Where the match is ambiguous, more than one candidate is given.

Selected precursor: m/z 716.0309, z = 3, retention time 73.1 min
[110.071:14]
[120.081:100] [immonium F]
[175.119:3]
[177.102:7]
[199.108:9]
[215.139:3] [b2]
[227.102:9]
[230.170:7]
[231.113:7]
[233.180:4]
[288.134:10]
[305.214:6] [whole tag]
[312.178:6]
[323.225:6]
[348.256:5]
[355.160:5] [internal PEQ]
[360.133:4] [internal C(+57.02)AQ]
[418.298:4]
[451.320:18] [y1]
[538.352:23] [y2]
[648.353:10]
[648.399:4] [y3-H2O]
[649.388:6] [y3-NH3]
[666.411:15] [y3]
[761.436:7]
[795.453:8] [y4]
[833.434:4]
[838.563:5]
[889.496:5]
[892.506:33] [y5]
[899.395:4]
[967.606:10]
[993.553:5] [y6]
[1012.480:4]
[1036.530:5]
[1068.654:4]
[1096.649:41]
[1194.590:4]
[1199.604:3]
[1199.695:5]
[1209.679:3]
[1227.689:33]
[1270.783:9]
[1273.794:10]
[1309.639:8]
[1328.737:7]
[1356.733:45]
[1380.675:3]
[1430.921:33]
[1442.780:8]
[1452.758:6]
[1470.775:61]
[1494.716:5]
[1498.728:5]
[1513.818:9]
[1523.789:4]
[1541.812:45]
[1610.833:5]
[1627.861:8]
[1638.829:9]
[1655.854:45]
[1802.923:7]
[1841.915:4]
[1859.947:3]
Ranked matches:
#1 LTDFGFC(+57.02)AQITPEQSK(+304.21): probable, 90%
Calculated monoisotopic mass: 2145.0737 Da
Intensity explained: 29%
Bonds covered: 7 of 15
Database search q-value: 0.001
Observed mass: 2145.071 Da
Residues the ladder does not order: L1-T2, D3-I10

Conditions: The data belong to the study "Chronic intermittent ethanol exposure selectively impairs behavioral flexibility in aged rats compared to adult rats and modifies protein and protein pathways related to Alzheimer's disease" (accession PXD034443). The sample originates from Rattus norvegicus. Conditions of this sample: material: hippocampus; time: aged (70 weeks old at start); tmt mix: ethanol gavage and water gavage rats; fraction: 23. Cleavage enzyme: trypsin. Mass spectrometer used: Q Exactive HF.